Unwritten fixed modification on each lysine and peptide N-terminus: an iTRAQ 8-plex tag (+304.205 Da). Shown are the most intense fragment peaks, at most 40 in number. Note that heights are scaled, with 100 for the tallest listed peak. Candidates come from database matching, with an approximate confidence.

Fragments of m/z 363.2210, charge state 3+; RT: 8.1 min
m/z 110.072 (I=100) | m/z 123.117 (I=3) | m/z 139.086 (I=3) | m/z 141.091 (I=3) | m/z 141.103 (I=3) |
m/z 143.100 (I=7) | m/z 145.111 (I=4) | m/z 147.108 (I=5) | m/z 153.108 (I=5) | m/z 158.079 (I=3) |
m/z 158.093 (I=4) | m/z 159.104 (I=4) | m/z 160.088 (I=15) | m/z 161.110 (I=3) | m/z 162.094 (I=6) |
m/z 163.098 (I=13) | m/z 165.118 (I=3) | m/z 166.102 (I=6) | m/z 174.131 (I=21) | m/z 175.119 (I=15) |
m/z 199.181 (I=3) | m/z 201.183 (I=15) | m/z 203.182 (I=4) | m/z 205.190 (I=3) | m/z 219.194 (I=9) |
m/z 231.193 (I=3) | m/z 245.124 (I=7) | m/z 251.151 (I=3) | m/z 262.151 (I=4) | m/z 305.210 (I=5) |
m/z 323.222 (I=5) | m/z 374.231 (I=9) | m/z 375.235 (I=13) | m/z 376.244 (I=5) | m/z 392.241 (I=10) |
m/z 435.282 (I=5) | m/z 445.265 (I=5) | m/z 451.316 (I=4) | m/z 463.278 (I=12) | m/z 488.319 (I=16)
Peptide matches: {"SAHLISR": "90%", "SAHLLSR": "5%"}
I/L variants: identical fragment masses.
Mods: only the fixed ones
Elemental formula: C40[13C]7H82N15[15N]O13
Calculated monoisotopic mass: 1086.6452 Da
Precursor error: -3.7 ppm
Explained intensity: 53%
Measured neutral mass: 1086.641 Da
Stretches of unproven order: none
Interpreted peaks for the first candidate:
ion	m/z
Imm-H	110.072
y4	488.319
y1	175.119
y3	375.235
b2	463.278
b1	392.241
y2-NH3	245.124
a2	435.282
whole tag	305.210
y2	262.151
y1-NH3	158.093
HL internal	251.151

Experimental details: The origin of the sample is Acanthochromis polyacanthus. Sample details: material: whole brain; time: juvenile, 5 weeks old; extract: protein, tryptic peptides, SCX fractionated; mixed channels: control and elevated CO2 (short-term, long-term, inter-generational) for sensitive and tolerant parental phenotypes. Protease for the digest: trypsin. These spectra were measured on Q Exactive HF.